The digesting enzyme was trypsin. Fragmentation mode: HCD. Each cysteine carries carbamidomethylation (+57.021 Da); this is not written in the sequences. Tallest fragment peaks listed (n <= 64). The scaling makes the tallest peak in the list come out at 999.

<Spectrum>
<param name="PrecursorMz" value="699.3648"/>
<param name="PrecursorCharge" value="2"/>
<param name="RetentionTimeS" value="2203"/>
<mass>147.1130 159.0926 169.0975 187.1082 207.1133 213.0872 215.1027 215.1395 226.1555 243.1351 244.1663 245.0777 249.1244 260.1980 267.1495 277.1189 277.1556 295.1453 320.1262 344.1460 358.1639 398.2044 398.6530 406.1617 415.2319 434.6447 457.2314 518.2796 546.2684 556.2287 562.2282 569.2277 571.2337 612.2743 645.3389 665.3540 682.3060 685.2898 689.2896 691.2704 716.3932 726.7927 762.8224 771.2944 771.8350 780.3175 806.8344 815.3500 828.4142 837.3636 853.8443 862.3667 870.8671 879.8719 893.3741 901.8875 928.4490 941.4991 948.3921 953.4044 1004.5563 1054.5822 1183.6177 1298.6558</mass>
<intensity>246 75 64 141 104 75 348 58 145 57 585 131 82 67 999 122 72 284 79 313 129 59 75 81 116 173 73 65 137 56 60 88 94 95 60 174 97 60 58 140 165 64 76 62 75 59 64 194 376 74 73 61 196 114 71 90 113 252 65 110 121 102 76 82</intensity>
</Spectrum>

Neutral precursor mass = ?
Multiplying (m/z − 1.00728) by 2 gives a neutral mass of 1396.715 Da.

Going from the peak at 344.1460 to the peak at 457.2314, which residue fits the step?
Spacing 113.0854 -> leucine or isoleucine (L/I), residue mass 113.0841.

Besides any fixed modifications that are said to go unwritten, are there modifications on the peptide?
The answer is no.

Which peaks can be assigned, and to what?
828.41 = y6 | 215.10 = b2 | 344.15 = b3 | 941.50 = y7 | 147.11 = y1 | 665.35 = y5 | 187.11 = a2 | 358.16 = int. DEL | 1054.58 = y8 | 569.23 = int. YFEE | 1298.66 = y10 | 406.16 = int. FEE | 1183.62 = y9 | 457.23 = b4 | 260.20 = y2 | 518.28 = y4

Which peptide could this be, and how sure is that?
1. VDELLYFEEIK, 99%

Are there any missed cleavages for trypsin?
Zero missed sites.

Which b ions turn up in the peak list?
b2, b3 and b4.